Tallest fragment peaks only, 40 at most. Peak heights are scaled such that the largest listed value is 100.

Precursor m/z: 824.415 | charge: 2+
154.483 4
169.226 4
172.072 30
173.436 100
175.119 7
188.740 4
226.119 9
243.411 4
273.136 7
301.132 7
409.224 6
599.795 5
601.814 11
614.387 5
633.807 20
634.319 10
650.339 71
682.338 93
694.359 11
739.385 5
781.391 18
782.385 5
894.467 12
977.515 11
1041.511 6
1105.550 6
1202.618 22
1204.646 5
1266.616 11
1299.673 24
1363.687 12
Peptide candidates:
1. GNIPPQM[Oxidation]LSGVEYAR (secure, 99%)
Chemical formula: C71H114N20O23S
Theoretical neutral mass: 1646.8086 Da
Bonds covered: 9 of 14
Species: Clostridioides difficile
Order not fixed by the main ion series: G1-N2, P5-Q6, G10-E12, Y13-A14
Fragment matches:
172.072  b(2)
175.119  y(1)
226.119  int(PQ)
409.224  y(3)
601.814  y(11)-CH4SO++
633.807  y(11)++
650.339  y(12)-CH4SO++
682.338  y(12)++
694.359  y(6)
781.391  y(7)
894.467  y(8)
1041.511  y(9)
1202.618  y(11)-CH4SO
1266.616  y(11)
1299.673  y(12)-CH4SO
1363.687  y(12)

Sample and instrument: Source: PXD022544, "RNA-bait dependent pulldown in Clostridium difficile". The origin of the sample is Clostridioides difficile 630. RNA-binding proteins of Clostridium difficile strain 630 were captured from cell lysate with biotinylated bait RNAs on streptavidin beads and identified by mass spectrometry. Conditions of this sample: strain: 630; material: cell lysate; extract: RNA-bait pull-down eluate (streptavidin beads). Enzymatic digestion was performed using trypsin. Fragmentation: HCD; instrument: Orbitrap Fusion.